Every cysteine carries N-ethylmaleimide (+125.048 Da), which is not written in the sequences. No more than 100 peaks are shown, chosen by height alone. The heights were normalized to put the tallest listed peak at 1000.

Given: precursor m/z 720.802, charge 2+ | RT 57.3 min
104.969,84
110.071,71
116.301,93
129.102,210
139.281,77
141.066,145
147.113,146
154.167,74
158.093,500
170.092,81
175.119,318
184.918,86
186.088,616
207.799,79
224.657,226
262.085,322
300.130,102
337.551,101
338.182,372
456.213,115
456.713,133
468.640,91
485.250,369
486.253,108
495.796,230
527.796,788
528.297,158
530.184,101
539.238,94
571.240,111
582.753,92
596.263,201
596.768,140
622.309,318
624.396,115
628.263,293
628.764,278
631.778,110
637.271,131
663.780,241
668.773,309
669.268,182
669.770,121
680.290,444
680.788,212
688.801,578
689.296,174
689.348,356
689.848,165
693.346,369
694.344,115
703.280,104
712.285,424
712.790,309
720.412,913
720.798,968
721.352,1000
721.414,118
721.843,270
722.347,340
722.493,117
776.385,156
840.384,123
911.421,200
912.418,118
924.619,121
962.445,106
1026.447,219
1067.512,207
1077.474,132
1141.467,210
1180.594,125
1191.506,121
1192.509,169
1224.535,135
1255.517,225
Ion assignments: 110.071 [imm(H)], 158.093 [a2], 175.119 [y1], 186.088 [b2], 300.130 [b3], 338.182 [y2], 456.213 [y7^2], 456.713 [y7^2 13C], 485.250 [y3], 486.253 [y3 13C], 530.184 [b5], 539.238 [y9-CH4SO^2], 571.240 [y9^2], 596.263 [y10-CH4SO^2], 596.768 [y10-CH4SO^2 13C], 622.309 [y4], 628.263 [y10^2], 628.764 [y10^2 13C], 631.778 [y11-CH4SO^2], 663.780 [y11^2], 688.801 [precursor-CH4SO^2], 689.296 [precursor-CH4SO^2 13C], 693.346 [y5], 694.344 [y5 13C], 712.285 [precursor-NH3^2], 712.790 [precursor-NH3^2 13C], 720.798 [precursor^2], 776.385 [y6-CH4SO], 840.384 [y6], 911.421 [y7], 912.418 [y7 13C], 962.445 [y8-CH4SO], 1026.447 [y8], 1077.474 [y9-CH4SO], 1141.467 [y9], 1255.517 [y10]
Hits:
1. NANDDAM[+15.9949]AHFYR	very high, 99%
Mods: oxidation on M7
Explained intensity: 50%
Backbone bonds with an ion: 11 of 11
Protein match: Ectopic P granules protein 5 homolog (Epg5, Q9VE34)
Protein positions: 1257-1268
Species: Drosophila melanogaster
Neutral mass: 1439.589 Da

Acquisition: The specimen is from Drosophila melanogaster. Conditions of this sample: strain: S2R+; material: cells; genotype: control knockdown (lacZ dsRNA). Peptides were produced with trypsin as the protease. Instrument used: Q Exactive Plus. Fragmentation used: HCD.